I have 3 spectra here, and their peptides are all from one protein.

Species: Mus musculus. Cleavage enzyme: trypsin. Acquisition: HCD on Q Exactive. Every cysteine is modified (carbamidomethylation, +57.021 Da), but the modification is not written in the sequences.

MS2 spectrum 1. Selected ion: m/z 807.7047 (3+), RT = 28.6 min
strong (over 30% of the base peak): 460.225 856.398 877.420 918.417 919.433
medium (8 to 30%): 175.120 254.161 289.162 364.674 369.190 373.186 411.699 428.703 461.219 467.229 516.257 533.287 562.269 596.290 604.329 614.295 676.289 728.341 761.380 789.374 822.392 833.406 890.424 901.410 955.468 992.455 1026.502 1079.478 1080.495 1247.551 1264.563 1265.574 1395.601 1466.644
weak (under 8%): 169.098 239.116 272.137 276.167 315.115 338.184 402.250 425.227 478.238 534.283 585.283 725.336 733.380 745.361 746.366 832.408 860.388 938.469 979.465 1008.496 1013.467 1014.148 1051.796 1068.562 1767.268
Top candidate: HTVEFNQVAMANSDGSEAMLNR (very high, 99%)
Interpreted peaks: 175.120: y1; 239.116: b2; 272.137: y2-NH3; 289.162: y2; 338.184: b3; 364.674: b6²⁺; 402.250: y3; 428.703: b7²⁺; 467.229: b4; 478.238: b8²⁺; 516.257: y4-NH3; 533.287: y4; 596.290: b5-H2O; 604.329: y5; 614.295: b5; 728.341: b6; 733.380: y6; 856.398: b7; 860.388: y8-NH3; 877.420: y8; 955.468: b8; 992.455: y9; 1008.496: b9-H2O; 1026.502: b9; 1079.478: y10; 1247.551: y12-NH3; 1264.563: y12; 1265.574: y12+i; 1395.601: y13; 1466.644: y14

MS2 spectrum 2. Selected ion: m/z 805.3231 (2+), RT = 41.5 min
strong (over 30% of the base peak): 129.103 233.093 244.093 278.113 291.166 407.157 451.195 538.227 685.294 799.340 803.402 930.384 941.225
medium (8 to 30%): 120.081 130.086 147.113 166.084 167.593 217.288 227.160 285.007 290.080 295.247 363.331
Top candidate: YNECLMNFSCSGK (very high, 99%)
Interpreted peaks: 120.081: Imm-F; 129.103: y1-H2O; 130.086: y1-NH3; 147.113: y1; 244.093: internal-NE; 278.113: b2; 290.080: internal-EC; 291.166: y3; 407.157: b3; 451.195: y4; 538.227: y5; 685.294: y6; 799.340: y7; 930.384: y8

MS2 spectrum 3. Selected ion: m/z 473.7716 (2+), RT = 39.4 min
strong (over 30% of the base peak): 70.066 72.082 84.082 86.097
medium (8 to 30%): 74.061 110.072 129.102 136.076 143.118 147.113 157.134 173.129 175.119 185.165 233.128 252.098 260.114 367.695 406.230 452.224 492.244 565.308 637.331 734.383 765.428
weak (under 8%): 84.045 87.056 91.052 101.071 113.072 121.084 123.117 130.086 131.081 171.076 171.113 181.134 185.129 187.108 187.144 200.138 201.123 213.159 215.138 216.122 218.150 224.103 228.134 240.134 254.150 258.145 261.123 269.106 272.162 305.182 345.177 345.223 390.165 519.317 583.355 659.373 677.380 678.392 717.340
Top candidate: VLPYELGR (high, 85%)
Interpreted peaks: 70.066: Imm-P; 72.082: Imm-V; 84.045: Imm-E-H2O; 86.097: Imm-L/I; 136.076: Imm-Y; 143.118: internal-LG-CO; 171.113: internal-LG; 175.119: y1; 185.165: a2; 213.159: b2; 233.128: internal-PY-CO; 261.123: internal-PY; 345.223: y3; 367.695: y6²⁺; 390.165: internal-PYE; 637.331: y5; 734.383: y6

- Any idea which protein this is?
  CCR4-NOT transcription complex subunit 6-like (Cnot6l, Q8VEG6).

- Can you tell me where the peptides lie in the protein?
  VLPYELGR (116-123), HTVEFNQVAMANSDGSEAMLNR (298-319), YNECLMNFSCSGK (440-452).

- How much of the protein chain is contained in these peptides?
  They account for 43 of the protein's 555 residues (8%).